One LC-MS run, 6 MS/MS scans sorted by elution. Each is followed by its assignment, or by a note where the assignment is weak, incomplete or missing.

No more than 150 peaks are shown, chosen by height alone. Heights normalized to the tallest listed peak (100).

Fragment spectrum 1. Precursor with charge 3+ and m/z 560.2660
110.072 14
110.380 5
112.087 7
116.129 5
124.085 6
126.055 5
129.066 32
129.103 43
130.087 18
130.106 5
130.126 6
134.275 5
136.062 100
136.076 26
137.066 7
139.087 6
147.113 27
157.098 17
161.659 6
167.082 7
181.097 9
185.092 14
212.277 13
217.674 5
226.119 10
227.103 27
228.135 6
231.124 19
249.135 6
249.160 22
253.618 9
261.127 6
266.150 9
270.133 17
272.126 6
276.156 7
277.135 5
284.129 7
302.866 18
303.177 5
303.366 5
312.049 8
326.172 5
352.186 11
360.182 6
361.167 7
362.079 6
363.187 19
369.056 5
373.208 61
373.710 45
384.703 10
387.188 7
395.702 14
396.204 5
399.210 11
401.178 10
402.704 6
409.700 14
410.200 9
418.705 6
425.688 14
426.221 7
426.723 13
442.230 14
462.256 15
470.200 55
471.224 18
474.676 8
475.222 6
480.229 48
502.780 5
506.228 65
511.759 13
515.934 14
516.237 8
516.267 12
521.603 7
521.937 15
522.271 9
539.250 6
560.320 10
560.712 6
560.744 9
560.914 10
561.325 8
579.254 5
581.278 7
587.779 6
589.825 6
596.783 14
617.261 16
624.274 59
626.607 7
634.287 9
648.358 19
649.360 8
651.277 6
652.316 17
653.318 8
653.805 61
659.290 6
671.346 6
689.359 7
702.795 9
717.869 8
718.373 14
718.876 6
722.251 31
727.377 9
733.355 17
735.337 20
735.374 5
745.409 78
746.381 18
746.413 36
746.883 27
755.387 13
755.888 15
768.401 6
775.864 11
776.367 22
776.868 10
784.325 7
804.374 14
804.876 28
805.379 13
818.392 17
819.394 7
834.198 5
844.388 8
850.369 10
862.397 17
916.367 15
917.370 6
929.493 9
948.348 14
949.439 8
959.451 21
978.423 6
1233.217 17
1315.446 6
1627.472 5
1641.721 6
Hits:
* AGGGRPSS[+79.9663]PSPSVVSEK (75%)
* AGGGRPS[+79.9663]SPSPSVVSEK (20%)
Labelled peaks (top candidate):
m/z 112.087: immonium R-NH3
m/z 129.066: b2
m/z 129.103: y1-H2O
m/z 130.087: y1-NH3
m/z 130.106: y1-H2O isotope
m/z 147.113: y1
m/z 272.126: int. SPS
m/z 276.156: y2
m/z 363.187: y3
m/z 373.208: y7++
m/z 373.710: y7++ isotope
m/z 399.210: b5
m/z 418.705: b10-H3PO4++
m/z 462.256: y4
m/z 648.358: y6
m/z 649.360: y6 isotope
m/z 652.316: b8-H3PO4
m/z 653.318: b8-H3PO4 isotope
m/z 745.409: y7
m/z 746.413: y7 isotope
m/z 755.387: y16-H3PO4++
m/z 755.888: y16-H3PO4++ isotope
m/z 775.864: y15++
m/z 804.374: y16++
m/z 916.367: b10-H2O
m/z 917.370: b10-H2O isotope
m/z 929.493: y9

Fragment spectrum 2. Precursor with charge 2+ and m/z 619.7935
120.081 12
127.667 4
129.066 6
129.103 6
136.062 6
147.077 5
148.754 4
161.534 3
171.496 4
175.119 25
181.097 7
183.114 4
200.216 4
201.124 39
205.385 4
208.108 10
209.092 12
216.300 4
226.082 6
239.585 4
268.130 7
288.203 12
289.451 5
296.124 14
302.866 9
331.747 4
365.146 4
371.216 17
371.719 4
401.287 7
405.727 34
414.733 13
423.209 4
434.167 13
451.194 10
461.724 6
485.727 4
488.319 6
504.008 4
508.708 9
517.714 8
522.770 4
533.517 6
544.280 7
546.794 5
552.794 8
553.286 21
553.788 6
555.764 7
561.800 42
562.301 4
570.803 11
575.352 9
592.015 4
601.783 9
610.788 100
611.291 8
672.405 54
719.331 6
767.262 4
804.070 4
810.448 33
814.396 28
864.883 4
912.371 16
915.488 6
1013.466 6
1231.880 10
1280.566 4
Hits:
* QPSSS[+79.9663]PSSIIR (98%)
Labelled peaks:
m/z 175.119: y1
m/z 183.114: int. SI-H2O
m/z 201.124: int. SI
m/z 208.108: b2-H2O
m/z 209.092: b2-NH3
m/z 288.203: y2
m/z 296.124: b3-NH3
m/z 371.216: y7-H3PO4++
m/z 371.719: y7-H3PO4++ isotope
m/z 401.287: y3
m/z 414.733: y8-H3PO4++
m/z 488.319: y4
m/z 555.764: y10++
m/z 570.803: p-H3PO4++
m/z 575.352: y5
m/z 610.788: p-H2O++
m/z 611.291: p-H2O++ isotope
m/z 672.405: y6
m/z 915.488: y9-H3PO4
m/z 1013.466: y9

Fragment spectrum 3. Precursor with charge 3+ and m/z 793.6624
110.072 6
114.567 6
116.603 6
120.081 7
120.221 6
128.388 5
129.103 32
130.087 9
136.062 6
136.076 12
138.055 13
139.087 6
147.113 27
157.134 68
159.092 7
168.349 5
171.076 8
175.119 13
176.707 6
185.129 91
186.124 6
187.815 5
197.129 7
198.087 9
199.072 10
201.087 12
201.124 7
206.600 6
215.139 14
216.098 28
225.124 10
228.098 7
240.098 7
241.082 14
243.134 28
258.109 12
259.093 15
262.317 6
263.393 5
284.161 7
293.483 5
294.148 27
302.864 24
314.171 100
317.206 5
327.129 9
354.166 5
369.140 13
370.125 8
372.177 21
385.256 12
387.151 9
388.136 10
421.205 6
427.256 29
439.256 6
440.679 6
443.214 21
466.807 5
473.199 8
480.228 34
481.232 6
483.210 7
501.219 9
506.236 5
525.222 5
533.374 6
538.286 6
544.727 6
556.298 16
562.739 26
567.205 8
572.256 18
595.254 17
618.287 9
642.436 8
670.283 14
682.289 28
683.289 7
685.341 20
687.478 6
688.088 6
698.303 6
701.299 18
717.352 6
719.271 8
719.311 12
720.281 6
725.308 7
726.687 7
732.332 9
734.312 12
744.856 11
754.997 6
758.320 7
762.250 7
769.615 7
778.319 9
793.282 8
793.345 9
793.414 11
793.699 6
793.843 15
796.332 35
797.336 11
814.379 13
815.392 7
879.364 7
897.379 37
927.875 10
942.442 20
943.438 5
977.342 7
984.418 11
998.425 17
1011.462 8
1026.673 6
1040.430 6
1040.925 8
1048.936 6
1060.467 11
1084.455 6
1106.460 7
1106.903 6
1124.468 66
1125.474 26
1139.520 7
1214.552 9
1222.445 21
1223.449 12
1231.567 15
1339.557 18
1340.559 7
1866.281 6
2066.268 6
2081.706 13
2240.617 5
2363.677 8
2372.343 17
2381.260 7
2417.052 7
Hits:
* IAELEEEQSQGS[+79.9663]TTNSDWM[+15.9949]K (99%)
Labelled peaks:
m/z 129.103: y1-H2O
m/z 130.087: y1-NH3
m/z 147.113: y1
m/z 157.134: a2
m/z 159.092: immonium W
m/z 185.129: b2
m/z 198.087: int. QS-H2O
m/z 201.087: int. AE
m/z 215.139: int. EL-CO
m/z 216.098: int. QS
m/z 225.124: int. EL-H2O
m/z 240.098: int. EQ-H2O
m/z 241.082: int. EE-H2O
m/z 243.134: int. EL
m/z 258.109: int. EQ
m/z 259.093: int. EE
m/z 294.148: y2
m/z 314.171: b3
m/z 354.166: int. ELE-H2O
m/z 369.140: int. EEQ-H2O
m/z 370.125: int. EEE-H2O
m/z 372.177: int. ELE
m/z 387.151: int. EEQ
m/z 388.136: int. EEE
m/z 427.256: b4
m/z 440.679: y7-NH3++
m/z 443.214: int. AELE
m/z 473.199: int. EQSQ
m/z 480.228: y3
m/z 481.232: y3 isotope
m/z 501.219: int. ELEE
m/z 538.286: b5-H2O
m/z 556.298: b5
m/z 562.739: y10-H3PO4++
m/z 595.254: y4
m/z 618.287: y5-CH4SO
m/z 670.283: y12-H3PO4++
m/z 682.289: y5
m/z 683.289: y5 isotope
m/z 685.341: b6
m/z 719.271: y12++
m/z 732.332: y6-CH4SO
m/z 734.312: y13-H3PO4++
m/z 778.319: y6-H2O
m/z 796.332: y6
m/z 797.336: y6 isotope
m/z 814.379: b7
m/z 879.364: y7-H2O
m/z 897.379: y7
m/z 927.875: y16-H3PO4++
m/z 942.442: b8
m/z 943.438: b8 isotope
m/z 984.418: y17-H3PO4++
m/z 998.425: y8
m/z 1011.462: b9-H2O
m/z 1048.936: y18-H3PO4++
m/z 1084.455: y19-H3PO4++
m/z 1124.468: y10-H3PO4
m/z 1125.474: y10-H3PO4 isotope
m/z 1139.520: b10-H2O
m/z 1214.552: b11
m/z 1222.445: y10
m/z 1223.449: y10 isotope
m/z 1339.557: y12-H3PO4
m/z 1340.559: y12-H3PO4 isotope

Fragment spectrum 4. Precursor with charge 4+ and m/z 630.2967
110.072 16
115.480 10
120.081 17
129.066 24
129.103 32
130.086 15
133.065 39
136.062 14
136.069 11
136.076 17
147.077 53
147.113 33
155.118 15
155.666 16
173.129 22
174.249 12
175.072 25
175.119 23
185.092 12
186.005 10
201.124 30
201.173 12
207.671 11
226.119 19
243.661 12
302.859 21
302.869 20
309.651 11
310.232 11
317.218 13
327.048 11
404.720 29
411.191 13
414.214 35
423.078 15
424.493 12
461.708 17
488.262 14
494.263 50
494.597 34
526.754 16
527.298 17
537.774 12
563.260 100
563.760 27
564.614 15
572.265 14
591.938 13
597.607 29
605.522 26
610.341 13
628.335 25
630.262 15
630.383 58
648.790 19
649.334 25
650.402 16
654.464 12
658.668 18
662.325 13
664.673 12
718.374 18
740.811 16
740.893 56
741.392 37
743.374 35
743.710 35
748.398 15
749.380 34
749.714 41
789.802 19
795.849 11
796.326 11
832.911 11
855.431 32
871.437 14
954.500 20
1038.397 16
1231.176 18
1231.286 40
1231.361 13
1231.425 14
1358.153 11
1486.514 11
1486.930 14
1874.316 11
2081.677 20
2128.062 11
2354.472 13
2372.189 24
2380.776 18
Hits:
* SSSS[+79.9663]VHLMEPQTTVVHNATDGIK (45%)
* SSS[+79.9663]SVHLMEPQTTVVHNATDGIK (40%)
Labelled peaks (top candidate):
m/z 110.072: immonium H
m/z 129.103: y1-H2O
m/z 130.086: y1-NH3
m/z 147.077: a2
m/z 147.113: y1
m/z 175.072: b2
m/z 317.218: y3
m/z 494.263: y14+++
m/z 494.597: y14+++ isotope
m/z 628.335: y12++
m/z 718.374: y7
m/z 740.893: y14++
m/z 741.392: y14++ isotope
m/z 855.431: y8
m/z 954.500: y9
m/z 1038.397: b9

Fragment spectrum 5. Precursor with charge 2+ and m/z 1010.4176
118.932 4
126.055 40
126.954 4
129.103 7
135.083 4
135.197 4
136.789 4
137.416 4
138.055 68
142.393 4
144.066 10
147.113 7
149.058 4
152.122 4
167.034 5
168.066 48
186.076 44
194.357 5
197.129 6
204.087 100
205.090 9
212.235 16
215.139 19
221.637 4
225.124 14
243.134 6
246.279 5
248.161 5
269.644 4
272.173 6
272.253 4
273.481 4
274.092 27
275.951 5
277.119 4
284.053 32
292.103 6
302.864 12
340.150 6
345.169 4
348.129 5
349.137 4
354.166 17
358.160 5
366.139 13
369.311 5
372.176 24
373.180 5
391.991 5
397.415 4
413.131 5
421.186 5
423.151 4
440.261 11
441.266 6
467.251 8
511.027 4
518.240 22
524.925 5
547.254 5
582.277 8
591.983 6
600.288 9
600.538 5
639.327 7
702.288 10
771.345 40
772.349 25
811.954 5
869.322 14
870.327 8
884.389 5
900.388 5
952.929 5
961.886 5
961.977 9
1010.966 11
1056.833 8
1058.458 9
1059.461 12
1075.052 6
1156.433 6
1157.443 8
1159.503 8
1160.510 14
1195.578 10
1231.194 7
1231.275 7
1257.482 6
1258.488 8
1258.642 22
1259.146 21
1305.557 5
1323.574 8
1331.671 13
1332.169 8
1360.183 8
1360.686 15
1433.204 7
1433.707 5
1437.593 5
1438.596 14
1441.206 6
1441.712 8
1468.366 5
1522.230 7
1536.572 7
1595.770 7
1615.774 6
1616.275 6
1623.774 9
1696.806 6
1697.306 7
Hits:
* EIEIDYTGTEPSS[+79.9663]PC[+57.0215]NK (70%)
* EIEIDYTGTEPS[+79.9663]SPC[+57.0215]NK (30%)
Labelled peaks (top candidate):
m/z 129.103: y1-H2O
m/z 147.113: y1
m/z 215.139: a2
m/z 225.124: b2-H2O
m/z 243.134: b2
m/z 340.150: int. EID-H2O
m/z 354.166: b3-H2O
m/z 358.160: int. EID
m/z 372.176: b3
m/z 373.180: b3 isotope
m/z 421.186: y3
m/z 467.251: b4-H2O
m/z 518.240: y4
m/z 582.277: b5-H2O
m/z 600.288: b5
m/z 771.345: y7-H3PO4
m/z 772.349: y7-H3PO4 isotope
m/z 869.322: y7
m/z 870.327: y7 isotope
m/z 900.388: y8-H3PO4
m/z 1058.458: y10-H3PO4
m/z 1059.461: y10-H3PO4 isotope
m/z 1156.433: y10
m/z 1159.503: y11-H3PO4
m/z 1257.482: y11
m/z 1258.488: y11 isotope
m/z 1437.593: y13-H3PO4

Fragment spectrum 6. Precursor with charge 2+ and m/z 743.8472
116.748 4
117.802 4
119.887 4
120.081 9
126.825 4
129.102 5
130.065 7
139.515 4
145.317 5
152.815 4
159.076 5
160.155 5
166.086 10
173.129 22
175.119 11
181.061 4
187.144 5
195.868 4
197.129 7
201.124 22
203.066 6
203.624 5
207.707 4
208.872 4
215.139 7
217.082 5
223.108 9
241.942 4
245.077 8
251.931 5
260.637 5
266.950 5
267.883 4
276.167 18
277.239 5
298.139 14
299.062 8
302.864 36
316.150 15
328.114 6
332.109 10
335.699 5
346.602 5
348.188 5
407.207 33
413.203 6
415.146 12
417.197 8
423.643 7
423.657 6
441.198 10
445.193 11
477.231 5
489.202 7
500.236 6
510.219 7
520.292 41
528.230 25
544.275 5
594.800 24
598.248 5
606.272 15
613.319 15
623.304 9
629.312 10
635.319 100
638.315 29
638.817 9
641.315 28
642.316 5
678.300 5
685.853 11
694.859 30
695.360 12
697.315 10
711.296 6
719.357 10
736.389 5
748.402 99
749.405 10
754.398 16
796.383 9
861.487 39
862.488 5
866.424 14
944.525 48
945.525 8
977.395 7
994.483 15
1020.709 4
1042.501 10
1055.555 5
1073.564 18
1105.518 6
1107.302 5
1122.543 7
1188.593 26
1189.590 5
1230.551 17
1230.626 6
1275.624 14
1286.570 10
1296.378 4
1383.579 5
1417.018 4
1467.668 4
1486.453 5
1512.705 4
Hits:
* LSDET[+79.9663]LIDIMTR (99%)
Labelled peaks:
m/z 173.129: a2
m/z 175.119: y1
m/z 201.124: b2
m/z 203.066: int. SD
m/z 217.082: int. DE-CO
m/z 245.077: int. DE
m/z 276.167: y2
m/z 298.139: b3-H2O
m/z 316.150: b3
m/z 332.109: int. SDE
m/z 407.207: y3
m/z 417.197: a4
m/z 445.193: b4
m/z 520.292: y4
m/z 528.230: b5-H3PO4
m/z 594.800: y10-H3PO4++
m/z 635.319: y5
m/z 638.315: y11-H3PO4++
m/z 638.817: y11-H3PO4++ isotope
m/z 641.315: b6-H3PO4
m/z 642.316: b6-H3PO4 isotope
m/z 678.300: y11-H2O++
m/z 694.859: p-H3PO4++
m/z 695.360: p-H3PO4++ isotope
m/z 748.402: y6
m/z 749.405: y6 isotope
m/z 754.398: b7-H3PO4
m/z 861.487: y7
m/z 862.488: y7 isotope
m/z 944.525: y8-H3PO4
m/z 945.525: y8-H3PO4 isotope
m/z 1042.501: y8
m/z 1073.564: y9-H3PO4
m/z 1188.593: y10-H3PO4
m/z 1189.590: y10-H3PO4 isotope
m/z 1275.624: y11-H3PO4
m/z 1286.570: y10

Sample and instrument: Organism(s): Homo sapiens. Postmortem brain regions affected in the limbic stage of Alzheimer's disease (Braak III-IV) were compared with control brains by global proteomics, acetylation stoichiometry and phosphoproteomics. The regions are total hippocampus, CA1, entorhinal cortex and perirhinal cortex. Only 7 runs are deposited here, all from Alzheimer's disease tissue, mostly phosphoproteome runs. Cryostat sections lysed in SDS/DTT, alkylated, ethanol precipitated; lysines chemically acetylated with NAS-d3 for global/acetylome, or Fe(III)-IMAC phosphopeptide enrichment; tryptic digestion; nanoLC C18 on Q Exactive HF-X, top20 or top15 DDA. Experimental condition: material: brain tissue, entorhinal cortex; clinical group: Alzheimer's disease (Braak stage III-IV); extract: Fe(III)-IMAC phosphopeptide enrichment. The digesting enzyme was trypsin. Fragmentation mode: HCD.